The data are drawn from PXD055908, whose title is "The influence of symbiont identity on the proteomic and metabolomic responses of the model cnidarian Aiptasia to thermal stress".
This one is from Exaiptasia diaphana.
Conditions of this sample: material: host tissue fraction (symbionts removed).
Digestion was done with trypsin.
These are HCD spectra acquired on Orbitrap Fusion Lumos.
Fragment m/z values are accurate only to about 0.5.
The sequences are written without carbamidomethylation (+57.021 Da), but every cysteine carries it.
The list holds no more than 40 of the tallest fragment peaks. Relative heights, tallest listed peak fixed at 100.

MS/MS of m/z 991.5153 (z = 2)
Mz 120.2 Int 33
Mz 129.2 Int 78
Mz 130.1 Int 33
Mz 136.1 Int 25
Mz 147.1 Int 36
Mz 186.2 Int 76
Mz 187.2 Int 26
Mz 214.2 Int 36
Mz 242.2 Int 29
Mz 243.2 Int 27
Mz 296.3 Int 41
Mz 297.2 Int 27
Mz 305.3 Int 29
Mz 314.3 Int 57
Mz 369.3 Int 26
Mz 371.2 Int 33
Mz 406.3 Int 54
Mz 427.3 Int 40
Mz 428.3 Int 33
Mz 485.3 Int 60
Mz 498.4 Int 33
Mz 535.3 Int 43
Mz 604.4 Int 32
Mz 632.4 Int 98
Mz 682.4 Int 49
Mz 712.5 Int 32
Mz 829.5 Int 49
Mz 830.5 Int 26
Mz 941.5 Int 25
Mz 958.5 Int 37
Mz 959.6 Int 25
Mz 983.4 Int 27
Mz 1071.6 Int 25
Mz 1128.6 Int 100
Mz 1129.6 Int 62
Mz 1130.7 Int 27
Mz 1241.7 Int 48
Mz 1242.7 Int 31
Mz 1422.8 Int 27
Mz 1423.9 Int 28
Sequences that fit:
1. GKQLADQLGLEFFETSAK (0.99)
Modified residues: none | Calculated mass: 1981.0157 Da | Share of listed intensity explained: 63% | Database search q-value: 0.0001 | Neutral mass: 1981.016 Da | Residues whose order the peaks leave open: G1-K2, D6-Q7, S16-A17
What each peak is: 120.2 is imm F; 129.2 is y1-H2O; 147.1 is y1; 186.2 is b2; 296.3 is b3-H2O; 305.3 is y3; 314.3 is b3; 406.3 is y4; 427.3 is b4; 498.4 is b5; 535.3 is y5; 682.4 is y6; 829.5 is y7; 830.5 is y7 13C; 941.5 is y8-NH3; 958.5 is y8; 959.6 is y8 13C; 983.4 is precursor-NH3++; 1071.6 is y9; 1128.6 is y10; 1129.6 is y10 13C; 1241.7 is y11; 1242.7 is y11 13C